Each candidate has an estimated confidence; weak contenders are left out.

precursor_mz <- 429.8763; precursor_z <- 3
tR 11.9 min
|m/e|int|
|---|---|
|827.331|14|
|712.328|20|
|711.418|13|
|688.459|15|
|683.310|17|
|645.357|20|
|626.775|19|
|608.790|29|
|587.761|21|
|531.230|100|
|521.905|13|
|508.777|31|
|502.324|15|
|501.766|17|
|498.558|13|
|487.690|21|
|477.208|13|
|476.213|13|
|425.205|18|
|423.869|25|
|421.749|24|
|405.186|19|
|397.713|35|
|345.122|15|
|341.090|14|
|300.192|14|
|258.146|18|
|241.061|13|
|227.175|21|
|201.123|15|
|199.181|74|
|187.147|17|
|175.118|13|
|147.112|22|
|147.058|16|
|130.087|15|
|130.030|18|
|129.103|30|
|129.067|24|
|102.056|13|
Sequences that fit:
  LIPHNGYC[Propionamide]DGK [30%]
Precursor neutral mass: 1286.607 Da
Assigned peaks: 531.230 = y9^2+; 199.181 = a2; 129.103 = y1-H2O; 423.869 = precursor-H2O^3+; 147.112 = y1; 227.175 = b2; 587.761 = y10^2+; 130.087 = y1-NH3; 827.331 = y7

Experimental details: The protein sample was treated with trypsin for digestion. Spectra were acquired by HCD fragmentation.